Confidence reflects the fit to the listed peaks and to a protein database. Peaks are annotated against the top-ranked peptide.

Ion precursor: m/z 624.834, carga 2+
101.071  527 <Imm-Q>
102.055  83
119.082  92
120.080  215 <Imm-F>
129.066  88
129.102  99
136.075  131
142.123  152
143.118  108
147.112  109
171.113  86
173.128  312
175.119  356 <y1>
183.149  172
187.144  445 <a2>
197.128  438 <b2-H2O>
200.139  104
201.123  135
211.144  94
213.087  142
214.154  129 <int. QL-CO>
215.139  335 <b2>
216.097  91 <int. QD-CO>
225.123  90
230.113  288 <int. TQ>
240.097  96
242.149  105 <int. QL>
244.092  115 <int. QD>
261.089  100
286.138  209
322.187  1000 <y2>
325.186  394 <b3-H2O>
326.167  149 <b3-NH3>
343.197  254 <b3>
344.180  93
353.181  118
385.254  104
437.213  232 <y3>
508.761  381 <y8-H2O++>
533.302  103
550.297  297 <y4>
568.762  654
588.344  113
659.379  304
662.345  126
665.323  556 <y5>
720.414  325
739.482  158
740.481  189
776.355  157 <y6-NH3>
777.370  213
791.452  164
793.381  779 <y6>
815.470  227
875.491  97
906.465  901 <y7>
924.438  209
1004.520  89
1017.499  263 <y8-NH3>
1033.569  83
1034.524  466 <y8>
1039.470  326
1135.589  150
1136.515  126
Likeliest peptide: LTQLQDLDFR, 99%
Mods: none | Calculated monoisotopic mass: 1247.6510 Da | Bonds covered: 8 of 9 | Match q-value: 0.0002 | Source protein: Uncharacterized protein (AXG93_1774s1250, A0A176W3H7) | Protein positions: 144-153 | Organism: Marchantia polymorpha | Precursor neutral mass: 1247.653 Da

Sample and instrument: The sample was taken from Marchantia polymorpha. Conditions of this sample: run type: fraction series; material: thallus with rhizoids; pooled conditions: Tak-1, Tak-2, Mpfer-1, Mpmri-1; extract: strong cation exchange fractionation; fraction: SCX fraction 7. The peptides come from proteins digested with trypsin. The peptide ions were fragmented by HCD; the mass spectrometer was Q Exactive Plus.